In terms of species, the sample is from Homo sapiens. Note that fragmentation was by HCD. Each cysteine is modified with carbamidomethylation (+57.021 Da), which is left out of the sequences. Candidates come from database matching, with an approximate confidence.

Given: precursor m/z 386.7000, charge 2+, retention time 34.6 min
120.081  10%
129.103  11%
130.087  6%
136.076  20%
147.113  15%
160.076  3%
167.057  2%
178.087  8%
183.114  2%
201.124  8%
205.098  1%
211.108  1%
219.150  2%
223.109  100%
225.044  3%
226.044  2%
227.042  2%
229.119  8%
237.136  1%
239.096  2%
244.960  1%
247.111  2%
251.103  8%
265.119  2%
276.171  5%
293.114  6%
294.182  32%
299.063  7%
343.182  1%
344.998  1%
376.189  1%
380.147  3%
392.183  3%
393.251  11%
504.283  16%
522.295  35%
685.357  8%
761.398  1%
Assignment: SYEVFK
Confidence in the match: secure, 99%
Lower-ranked matches: none
Modified residues: none; Calculated monoisotopic mass: 771.3803 Da; Error: +6.6 ppm; Share of listed intensity explained: 89%; Bond coverage: 5 of 5; Residues the ladder does not order: none
Interpreted peaks:
120.081  10% = immonium F
129.103  11% = y1-H2O
130.087  6% = y1-NH3
136.076  20% = immonium Y
147.113  15% = y1
160.076  3% = n/a
167.057  2% = n/a
178.087  8% = n/a
183.114  2% = n/a
201.124  8% = EV-CO internal
205.098  1% = n/a
211.108  1% = EV-H2O internal
219.150  2% = n/a
223.109  100% = a2
225.044  3% = n/a
226.044  2% = n/a
227.042  2% = n/a
229.119  8% = EV internal
237.136  1% = n/a
239.096  2% = n/a
244.960  1% = n/a
247.111  2% = n/a
251.103  8% = b2
265.119  2% = YE-CO internal
276.171  5% = y2-H2O
293.114  6% = YE internal
294.182  32% = y2
299.063  7% = n/a
343.182  1% = y5++
344.998  1% = n/a
376.189  1% = EVF internal
380.147  3% = b3
392.183  3% = YEV internal
393.251  11% = y3
504.283  16% = y4-H2O
522.295  35% = y4
685.357  8% = y5
761.398  1% = n/a